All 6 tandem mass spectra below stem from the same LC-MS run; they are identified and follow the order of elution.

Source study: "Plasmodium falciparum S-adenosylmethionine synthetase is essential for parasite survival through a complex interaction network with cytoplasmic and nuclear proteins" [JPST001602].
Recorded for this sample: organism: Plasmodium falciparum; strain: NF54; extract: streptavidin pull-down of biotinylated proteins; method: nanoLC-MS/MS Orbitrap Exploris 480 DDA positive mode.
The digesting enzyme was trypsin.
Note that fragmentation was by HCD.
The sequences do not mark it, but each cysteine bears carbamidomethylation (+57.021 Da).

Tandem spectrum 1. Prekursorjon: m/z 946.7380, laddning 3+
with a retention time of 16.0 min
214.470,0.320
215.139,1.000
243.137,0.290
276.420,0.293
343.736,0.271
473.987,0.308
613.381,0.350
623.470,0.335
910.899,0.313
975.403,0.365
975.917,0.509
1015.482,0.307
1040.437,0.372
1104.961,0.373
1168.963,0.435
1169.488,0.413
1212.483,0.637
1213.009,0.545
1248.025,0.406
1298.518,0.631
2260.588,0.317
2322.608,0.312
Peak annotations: 910.899: y16++, 975.403: y17++ +E, 1168.963: y20++ +EEE, 1212.483: y21++ +S, 1248.025: y22++ +A, 1298.518: y23++ +T, 243.137: b2+ +EI, 215.139: a2+
Candidate sequences:
1) EITASEEEEGEGEGEREGEEEEEKK | 90%
Mods: none
Error: +2.6 ppm
Bonds covered: 6 of 24
Precursor neutral mass: 2837.192 Da

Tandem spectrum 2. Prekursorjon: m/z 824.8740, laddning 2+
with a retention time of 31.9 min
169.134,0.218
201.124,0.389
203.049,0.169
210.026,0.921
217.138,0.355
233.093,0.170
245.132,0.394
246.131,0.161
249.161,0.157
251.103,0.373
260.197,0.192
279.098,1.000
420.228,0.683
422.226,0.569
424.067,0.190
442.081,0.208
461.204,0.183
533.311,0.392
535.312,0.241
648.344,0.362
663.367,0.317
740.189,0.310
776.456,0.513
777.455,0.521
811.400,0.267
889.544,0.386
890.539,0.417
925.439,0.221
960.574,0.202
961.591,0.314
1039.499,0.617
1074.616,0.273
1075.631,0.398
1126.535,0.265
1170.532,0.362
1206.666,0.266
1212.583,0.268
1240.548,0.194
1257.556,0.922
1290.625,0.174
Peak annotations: 260.197: y2+ +IK, 420.228: y3+ +C, 533.311: y4+ +I, 648.344: y5+ +D, 811.400: y6+ +Y, 925.439: y7+ +N, 1039.499: y8+ +N, 1170.532: y9+ +M, 1257.556: y10+ +S, 279.098: b2+ +YD, 1240.548: y10-NH3+, 461.204: b4-H2O+, 251.103: a2+
Candidate sequences:
1) YDISMNNYDICIK | 99%
Mods: only the fixed ones
Error: +3.7 ppm
Bonds covered: 10 of 12
Precursor neutral mass: 1647.733 Da

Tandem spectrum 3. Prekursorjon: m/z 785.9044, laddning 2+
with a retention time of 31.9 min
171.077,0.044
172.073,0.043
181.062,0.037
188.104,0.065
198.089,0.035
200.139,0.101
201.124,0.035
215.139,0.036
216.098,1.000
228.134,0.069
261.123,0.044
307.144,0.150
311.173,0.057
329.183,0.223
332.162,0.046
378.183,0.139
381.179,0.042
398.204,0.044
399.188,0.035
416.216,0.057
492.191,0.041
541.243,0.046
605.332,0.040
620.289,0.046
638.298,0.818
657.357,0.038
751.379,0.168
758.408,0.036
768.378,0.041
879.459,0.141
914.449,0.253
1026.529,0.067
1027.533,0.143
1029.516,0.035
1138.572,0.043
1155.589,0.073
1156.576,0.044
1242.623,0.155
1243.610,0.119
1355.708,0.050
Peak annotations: 307.144: y2+ +CK, 378.183: y3+ +A, 541.243: y4+ +Y, 638.298: y5+ +P, 751.379: y6+ +L, 914.449: y7+ +Y, 1027.533: y8+ +I, 1155.589: y9+ +Q, 1242.623: y10+ +S, 1355.708: y11+ +I, 216.098: b2+ +TN, 329.183: b3+ +I, 416.216: b4+ +S, 657.357: b6+ +QI, 1138.572: y9-NH3+, 198.089: b2-H2O+, 311.173: b3-H2O+, 398.204: b4-H2O+, 399.188: b4-NH3+, 188.104: a2+, 200.139: internal NI-CO, 201.124: internal IS, 228.134: internal NI, 261.123: internal PY, 332.162: internal PYA, 492.191: internal PYAC
Candidate sequences:
1) TNISQIYLPYACK | 99%
Mods: only the fixed ones
Error: +5.2 ppm
Bonds covered: 10 of 12
Precursor neutral mass: 1569.794 Da

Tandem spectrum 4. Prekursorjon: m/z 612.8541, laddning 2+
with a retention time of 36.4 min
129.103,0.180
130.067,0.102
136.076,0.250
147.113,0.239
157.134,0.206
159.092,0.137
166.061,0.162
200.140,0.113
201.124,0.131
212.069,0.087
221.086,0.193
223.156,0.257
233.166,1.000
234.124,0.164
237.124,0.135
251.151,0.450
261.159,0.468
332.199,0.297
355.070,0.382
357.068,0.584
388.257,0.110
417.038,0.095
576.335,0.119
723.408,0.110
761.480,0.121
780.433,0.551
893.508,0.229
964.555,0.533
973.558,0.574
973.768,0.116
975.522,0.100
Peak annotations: 147.113: y1+ +K, 388.257: y4+ +GAL, 576.335: y6+ +ST, 723.408: y7+ +F, 780.433: y8+ +G, 893.508: y9+ +L, 964.555: y10+ +A, 261.159: b2+ +FI, 332.199: b3+ +A, 129.103: y1-H2O+, 233.166: a2+
Candidate sequences:
1) FIALGFSTGALK | 99%
Mods: none
Error: +1.8 ppm
Bonds covered: 7 of 11
Precursor neutral mass: 1223.694 Da

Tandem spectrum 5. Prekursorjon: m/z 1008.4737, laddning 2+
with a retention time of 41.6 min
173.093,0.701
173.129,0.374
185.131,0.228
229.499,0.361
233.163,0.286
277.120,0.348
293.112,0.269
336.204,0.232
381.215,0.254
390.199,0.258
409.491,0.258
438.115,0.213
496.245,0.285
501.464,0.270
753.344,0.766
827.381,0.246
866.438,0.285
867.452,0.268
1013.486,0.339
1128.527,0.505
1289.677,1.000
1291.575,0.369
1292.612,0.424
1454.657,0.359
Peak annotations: 381.215: y3+ +FSK, 496.245: y4+ +D, 753.344: y7+ +GEA, 866.438: y8+ +I, 1013.486: y9+ +F, 1128.527: y10+ +D, 1291.575: y11+ +Y, 1454.657: y12+ +Y, 173.093: b2+ +TA, 185.131: internal AI, 277.120: internal FE, 293.112: internal EY
Candidate sequences:
1) TAIFEYYDFIGEADFSK | 99%
Mods: none
Error: +6.4 ppm
Bonds covered: 9 of 16
Precursor neutral mass: 2014.933 Da

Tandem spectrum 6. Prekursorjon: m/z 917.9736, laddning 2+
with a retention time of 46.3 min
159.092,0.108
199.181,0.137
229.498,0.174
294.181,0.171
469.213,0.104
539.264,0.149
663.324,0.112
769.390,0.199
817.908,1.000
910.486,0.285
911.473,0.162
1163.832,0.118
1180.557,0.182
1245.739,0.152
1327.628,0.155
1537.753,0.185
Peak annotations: 294.181: y2+ +FK, 539.264: y4+ +NM, 1180.557: y9+, 1327.628: y10+ +F, 1537.753: y12+ +PL, 769.390: y12++, 817.908: y13++ +P, 159.092: W immonium
Candidate sequences:
1) LSPPLFNNNIWNMFK | 90%
Mods: none
Error: +4.9 ppm
Bonds covered: 6 of 14
Precursor neutral mass: 1833.933 Da